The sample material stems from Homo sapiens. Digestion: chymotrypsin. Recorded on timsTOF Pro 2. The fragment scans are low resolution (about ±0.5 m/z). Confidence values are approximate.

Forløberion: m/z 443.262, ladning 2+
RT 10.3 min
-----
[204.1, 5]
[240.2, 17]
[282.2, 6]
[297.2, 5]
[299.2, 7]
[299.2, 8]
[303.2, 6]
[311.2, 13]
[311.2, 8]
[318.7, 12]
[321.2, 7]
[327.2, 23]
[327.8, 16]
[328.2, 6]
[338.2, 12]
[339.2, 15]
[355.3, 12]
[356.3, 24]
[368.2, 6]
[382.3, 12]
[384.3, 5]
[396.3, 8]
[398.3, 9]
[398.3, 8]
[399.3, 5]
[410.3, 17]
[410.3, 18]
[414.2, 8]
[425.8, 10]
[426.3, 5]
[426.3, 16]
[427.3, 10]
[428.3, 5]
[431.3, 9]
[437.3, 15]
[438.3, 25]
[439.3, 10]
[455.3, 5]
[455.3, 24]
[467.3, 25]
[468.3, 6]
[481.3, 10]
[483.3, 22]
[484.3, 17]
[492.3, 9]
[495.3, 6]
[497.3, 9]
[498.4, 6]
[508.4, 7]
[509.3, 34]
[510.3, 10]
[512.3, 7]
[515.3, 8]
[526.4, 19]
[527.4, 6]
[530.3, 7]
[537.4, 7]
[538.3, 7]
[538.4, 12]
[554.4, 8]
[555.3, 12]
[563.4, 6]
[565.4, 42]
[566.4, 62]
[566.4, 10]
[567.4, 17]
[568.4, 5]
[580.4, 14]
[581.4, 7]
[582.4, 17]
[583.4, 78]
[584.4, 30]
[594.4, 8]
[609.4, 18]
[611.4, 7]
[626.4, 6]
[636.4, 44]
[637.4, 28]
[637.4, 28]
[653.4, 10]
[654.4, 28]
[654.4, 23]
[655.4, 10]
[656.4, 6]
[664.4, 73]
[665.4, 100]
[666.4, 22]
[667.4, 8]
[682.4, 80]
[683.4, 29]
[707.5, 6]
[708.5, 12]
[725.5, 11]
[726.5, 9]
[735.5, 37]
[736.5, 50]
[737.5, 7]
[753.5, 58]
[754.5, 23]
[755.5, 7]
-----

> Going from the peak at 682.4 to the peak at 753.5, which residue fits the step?
Gap: 71.1 | Match: alanine (A) | Residue mass: 71.0

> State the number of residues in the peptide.
9 residues in total.

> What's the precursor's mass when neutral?
The neutral mass is 884.509 Da, from (m/z − 1.00728) × 2.

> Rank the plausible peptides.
{"QKVVAGVAN": "high"}

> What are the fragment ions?
b7-NH3: 665.4
b7: 682.4
b6: 583.4
b7-H2O: 664.4
b6-NH3: 566.4
b8: 753.5
b8-NH3: 736.5
b6-H2O: 565.4
b8-H2O: 735.5
b5-NH3: 509.3
b6+i: 584.4
b7+i: 683.4
b4-NH3: 438.3
b3: 356.3
b4: 455.3
b8+i: 754.5
b7-NH3+i: 666.4
b5: 526.4
b2-NH3: 240.2
b4-H2O: 437.3
b3-NH3: 339.2
b3-H2O: 338.2
b5-NH3+i: 510.3
b4-NH3+i: 439.3
y5: 431.3
y5-NH3: 414.2
b5-H2O: 508.4
y6: 530.3
b8-NH3+i: 737.5
y7-H2O: 611.4
y6-H2O: 512.3
b5+i: 527.4
y3: 303.2
y2: 204.1

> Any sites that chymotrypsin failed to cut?
No missed sites.

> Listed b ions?
b3, b4, b5, b6, b7 and b8.

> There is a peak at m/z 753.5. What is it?
Ion: b8. m/z: 753.5. Corresponds to the first 8 residues (QKVVAGVA), charge 1+.

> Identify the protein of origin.
Hemoglobin subunit delta (HBD, P02042), residues 132 to 140; the same sequence is also encoded elsewhere (other genes: 2).